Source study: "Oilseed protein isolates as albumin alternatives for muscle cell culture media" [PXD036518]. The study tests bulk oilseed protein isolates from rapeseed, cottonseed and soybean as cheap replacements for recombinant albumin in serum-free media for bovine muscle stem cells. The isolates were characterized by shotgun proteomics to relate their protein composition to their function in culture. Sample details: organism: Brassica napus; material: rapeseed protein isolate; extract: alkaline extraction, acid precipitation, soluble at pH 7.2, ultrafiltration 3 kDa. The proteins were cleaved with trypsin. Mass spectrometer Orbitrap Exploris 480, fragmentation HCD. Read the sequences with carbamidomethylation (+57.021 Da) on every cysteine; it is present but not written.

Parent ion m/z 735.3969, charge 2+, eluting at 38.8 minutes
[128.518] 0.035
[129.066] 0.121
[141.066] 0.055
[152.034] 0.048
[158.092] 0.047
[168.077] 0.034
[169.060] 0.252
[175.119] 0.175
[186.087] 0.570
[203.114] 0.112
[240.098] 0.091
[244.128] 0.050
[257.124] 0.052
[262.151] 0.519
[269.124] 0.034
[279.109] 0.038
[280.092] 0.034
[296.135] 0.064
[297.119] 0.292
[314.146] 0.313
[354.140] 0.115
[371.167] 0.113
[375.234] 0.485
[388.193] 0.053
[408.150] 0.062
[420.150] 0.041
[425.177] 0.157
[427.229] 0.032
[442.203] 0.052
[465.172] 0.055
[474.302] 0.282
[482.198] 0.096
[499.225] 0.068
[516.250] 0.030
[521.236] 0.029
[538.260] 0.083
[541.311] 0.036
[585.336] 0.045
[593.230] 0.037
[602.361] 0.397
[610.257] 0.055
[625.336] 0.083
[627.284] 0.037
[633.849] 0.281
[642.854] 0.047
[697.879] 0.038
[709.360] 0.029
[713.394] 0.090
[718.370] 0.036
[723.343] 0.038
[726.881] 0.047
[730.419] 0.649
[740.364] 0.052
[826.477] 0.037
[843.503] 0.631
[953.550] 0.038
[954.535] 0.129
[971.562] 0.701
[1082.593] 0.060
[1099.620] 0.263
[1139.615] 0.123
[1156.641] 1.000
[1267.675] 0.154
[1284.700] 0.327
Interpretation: ANLNNRGAGQVSLR
Conf.: 90%
Could also be: -
Modifications: none
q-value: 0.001
Neutral mass: 1468.779 Da
Stretches of unproven order: A1-N2, L3-G7, A8-G9, S12-L13
Interpreted peaks:
* 175.12 = y1
* 375.23 = y3
* 474.30 = y4
* 602.36 = y5
* 730.42 = y7
* 1284.70 = y12
* 642.85 = y12 2+
* 186.09 = b2
* 585.34 = y5-NH3
* 713.39 = y7-NH3
* 1267.68 = y12-NH3
* 633.85 = y12-H2O 2+
* 168.08 = b2-H2O
* 169.06 = b2-NH3
* 158.09 = a2
* 726.88 = precursor-NH3 2+
* 257.12 = int. AGQ
* 314.15 = int. GAGQ